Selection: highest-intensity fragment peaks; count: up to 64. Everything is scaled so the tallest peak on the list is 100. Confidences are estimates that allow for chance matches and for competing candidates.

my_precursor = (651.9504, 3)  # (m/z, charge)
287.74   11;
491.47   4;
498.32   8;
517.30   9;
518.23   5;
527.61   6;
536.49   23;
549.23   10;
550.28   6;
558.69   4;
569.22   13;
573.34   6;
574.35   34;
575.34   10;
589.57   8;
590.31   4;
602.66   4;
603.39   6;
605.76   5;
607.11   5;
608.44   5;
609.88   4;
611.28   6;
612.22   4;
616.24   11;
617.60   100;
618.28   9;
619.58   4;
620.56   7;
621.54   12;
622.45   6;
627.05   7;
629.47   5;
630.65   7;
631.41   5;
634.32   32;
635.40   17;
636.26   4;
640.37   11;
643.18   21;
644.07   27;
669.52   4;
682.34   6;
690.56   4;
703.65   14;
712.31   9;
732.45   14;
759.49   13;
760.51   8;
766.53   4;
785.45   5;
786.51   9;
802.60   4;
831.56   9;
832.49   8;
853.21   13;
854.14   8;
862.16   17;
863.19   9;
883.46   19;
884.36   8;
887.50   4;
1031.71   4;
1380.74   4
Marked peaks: y4++ at 287.74; y9++ at 536.49; b5 at 549.23; y4 at 574.35; y4 isotope at 575.34; b12-H2O++ at 617.60; b12++ at 627.05; y12++ at 703.65; b6 at 712.31; y6 at 759.49; y6 isotope at 760.51; y15-H2O++ at 853.21; y15++ at 862.16; b8 or b16++ at 883.46; y7 at 887.50; b13 at 1380.74
Rank 1: C[Carbamidomethyl]APGYYGNPSQGQPC[Carbamidomethyl]QR[Methyl], 40%; alternatively something else, 60%

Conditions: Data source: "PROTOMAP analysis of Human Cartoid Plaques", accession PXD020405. The sample comes from Homo sapiens. Sample details: material: carotid atherosclerotic plaque tissue; clinical group: carotid atherosclerosis; method: SDS-PAGE in-gel tryptic digest, label-free LC-MS/MS; fraction: gel band 3. Protein cleavage by trypsin. Fragmentation was carried out by CID. Fragment tolerance: 0.5 m/z.